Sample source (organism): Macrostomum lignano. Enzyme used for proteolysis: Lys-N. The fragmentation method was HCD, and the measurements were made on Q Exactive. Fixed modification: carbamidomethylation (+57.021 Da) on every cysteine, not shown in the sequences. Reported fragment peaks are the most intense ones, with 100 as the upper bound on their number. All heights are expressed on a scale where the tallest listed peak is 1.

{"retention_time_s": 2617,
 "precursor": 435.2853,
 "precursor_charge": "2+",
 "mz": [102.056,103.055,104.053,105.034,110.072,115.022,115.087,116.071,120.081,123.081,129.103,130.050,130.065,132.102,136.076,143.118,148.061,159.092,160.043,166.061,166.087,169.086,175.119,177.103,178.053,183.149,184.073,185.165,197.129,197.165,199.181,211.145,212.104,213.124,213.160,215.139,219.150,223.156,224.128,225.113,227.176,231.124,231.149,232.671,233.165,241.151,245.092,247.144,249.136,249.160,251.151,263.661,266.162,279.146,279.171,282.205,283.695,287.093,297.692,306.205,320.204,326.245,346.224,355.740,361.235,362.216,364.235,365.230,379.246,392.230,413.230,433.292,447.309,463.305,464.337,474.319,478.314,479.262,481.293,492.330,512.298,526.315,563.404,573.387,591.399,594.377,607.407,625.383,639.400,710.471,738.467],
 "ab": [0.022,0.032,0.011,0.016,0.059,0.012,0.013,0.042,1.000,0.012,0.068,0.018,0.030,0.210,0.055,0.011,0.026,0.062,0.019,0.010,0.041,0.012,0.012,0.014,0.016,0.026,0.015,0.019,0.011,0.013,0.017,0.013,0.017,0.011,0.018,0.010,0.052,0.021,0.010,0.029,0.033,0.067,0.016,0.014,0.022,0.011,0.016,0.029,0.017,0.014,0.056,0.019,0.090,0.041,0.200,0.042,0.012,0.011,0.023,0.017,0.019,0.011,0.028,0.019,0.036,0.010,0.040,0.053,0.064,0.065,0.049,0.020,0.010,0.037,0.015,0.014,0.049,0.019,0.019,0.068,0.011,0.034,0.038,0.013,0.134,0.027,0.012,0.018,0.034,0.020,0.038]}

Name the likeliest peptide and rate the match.
KHLLVFL, probability 0.99

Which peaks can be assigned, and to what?
110.07 imm(H); 120.08 imm(F); 132.10 y1; 185.17 int(LV-CO); 199.18 int(LL-CO); 213.16 int(LV); 219.15 int(VF-CO); 223.16 int(HL-CO); 227.18 int(LL); 247.14 int(VF); 249.14 b2-NH3; 251.15 int(HL); 266.16 b2; 279.17 y2; 326.25 int(LLV); 361.24 b3-H2O; 362.22 b3-NH3; 364.24 int(HLL); 379.25 b3; 463.31 int(HLLV); 464.34 a4; 474.32 b4-H2O; 492.33 b4; 563.40 a5; 573.39 b5-H2O; 591.40 b5; 710.47 a6; 738.47 b6

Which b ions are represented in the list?
b2, b3, b4, b5 and b6.

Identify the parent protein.
Protein disulfide-isomerase (A0A1I8HRX2), residues 255 to 261; it is shared, with other genes numbering 1.